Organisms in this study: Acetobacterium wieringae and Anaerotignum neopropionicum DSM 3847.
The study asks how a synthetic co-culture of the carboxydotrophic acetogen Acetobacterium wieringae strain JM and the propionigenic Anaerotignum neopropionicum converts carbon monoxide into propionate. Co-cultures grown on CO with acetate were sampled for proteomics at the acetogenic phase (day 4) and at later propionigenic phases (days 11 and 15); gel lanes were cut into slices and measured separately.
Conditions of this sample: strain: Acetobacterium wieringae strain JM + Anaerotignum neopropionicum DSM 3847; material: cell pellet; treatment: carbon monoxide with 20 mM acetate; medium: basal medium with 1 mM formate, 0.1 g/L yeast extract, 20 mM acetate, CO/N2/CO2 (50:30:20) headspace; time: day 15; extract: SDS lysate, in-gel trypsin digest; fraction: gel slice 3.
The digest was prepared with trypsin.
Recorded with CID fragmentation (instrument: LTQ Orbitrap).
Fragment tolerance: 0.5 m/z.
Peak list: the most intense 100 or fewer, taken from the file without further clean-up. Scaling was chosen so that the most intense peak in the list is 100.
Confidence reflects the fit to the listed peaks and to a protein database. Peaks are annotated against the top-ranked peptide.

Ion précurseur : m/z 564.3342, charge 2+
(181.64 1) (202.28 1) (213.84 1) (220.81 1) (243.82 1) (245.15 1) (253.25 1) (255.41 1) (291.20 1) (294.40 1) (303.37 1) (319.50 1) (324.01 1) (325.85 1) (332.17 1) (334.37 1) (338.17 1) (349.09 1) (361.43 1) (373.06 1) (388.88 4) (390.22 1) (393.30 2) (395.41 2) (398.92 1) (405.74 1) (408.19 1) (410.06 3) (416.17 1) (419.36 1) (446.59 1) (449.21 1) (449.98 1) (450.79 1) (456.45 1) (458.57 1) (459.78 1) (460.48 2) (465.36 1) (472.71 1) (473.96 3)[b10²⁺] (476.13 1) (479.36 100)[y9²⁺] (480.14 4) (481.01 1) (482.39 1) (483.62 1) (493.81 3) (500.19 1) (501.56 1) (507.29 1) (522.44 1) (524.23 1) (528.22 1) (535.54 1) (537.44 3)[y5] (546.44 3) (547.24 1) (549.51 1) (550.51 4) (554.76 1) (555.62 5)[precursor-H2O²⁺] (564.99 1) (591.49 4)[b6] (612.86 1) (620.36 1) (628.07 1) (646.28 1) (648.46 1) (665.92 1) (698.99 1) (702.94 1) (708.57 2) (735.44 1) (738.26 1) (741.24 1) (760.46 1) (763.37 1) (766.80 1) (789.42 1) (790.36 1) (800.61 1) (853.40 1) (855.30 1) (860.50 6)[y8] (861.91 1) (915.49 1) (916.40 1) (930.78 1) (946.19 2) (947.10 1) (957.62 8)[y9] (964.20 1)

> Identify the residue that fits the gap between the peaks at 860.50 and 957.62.
Observed difference: 97.12. Matching residue: proline (P). Residue mass: 97.05.

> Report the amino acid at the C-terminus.
That is tyrosine (Y).

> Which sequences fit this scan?
GLPPIIAAGRY - secure